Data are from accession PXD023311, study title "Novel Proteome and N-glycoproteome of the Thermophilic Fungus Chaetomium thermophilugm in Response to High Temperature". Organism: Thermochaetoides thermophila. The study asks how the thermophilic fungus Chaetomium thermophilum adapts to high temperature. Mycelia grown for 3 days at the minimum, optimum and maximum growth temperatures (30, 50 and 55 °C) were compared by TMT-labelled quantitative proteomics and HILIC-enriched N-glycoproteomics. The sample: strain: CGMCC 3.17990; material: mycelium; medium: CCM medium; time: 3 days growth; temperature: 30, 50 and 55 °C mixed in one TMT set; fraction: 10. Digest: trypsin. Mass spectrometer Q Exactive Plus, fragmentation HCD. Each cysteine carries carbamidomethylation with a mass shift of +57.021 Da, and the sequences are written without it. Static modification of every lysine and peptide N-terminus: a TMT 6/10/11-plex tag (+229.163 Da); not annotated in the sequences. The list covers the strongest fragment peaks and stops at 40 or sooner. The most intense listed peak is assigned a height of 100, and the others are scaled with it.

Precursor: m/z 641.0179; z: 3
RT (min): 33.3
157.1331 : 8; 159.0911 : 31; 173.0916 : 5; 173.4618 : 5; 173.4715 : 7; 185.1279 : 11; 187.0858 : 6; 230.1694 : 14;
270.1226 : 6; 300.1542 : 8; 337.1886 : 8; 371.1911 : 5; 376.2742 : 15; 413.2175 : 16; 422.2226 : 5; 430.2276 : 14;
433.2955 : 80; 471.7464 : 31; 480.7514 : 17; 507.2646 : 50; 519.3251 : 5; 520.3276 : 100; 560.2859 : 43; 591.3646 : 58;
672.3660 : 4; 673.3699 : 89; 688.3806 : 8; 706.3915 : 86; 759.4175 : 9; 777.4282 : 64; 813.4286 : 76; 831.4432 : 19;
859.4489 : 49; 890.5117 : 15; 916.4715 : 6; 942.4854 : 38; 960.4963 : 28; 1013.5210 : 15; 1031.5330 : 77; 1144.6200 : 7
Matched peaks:
ion	m/z
y(1) +K	376.2742
y(2) +G	433.2955
y(3) +S	520.3276
y(4) +A	591.3646
y(5) +D	706.3915
y(6) +A	777.4282
y(7) +L	890.5117
b(3) +TND	560.2859
b(4) +L	673.3699
b(5) +W	859.4489
b(6) +T	960.4963
b(7) +A	1031.5330
b(8) +L	1144.6200
y(5)-H2O	688.3806
y(6)-H2O	759.4175
b(6)-H2O	942.4854
b(7)-H2O	1013.5210
internal-AL-CO	157.1331
internal-TA	173.0916
internal-AL	185.1279
internal-LAD	300.1542
internal-ALAD	371.1911
W immonium	159.0911
intact tag	230.1694
Potential peptides:
1. TNDLWTALADASGK - very high
Modified residues: only the fixed ones; Formula: C79[13C]8H139N19[15N]2O27; Share of listed intensity explained: 76%; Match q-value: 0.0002; Neutral mass: 1920.032 Da; Stretches of unproven order: T1-D3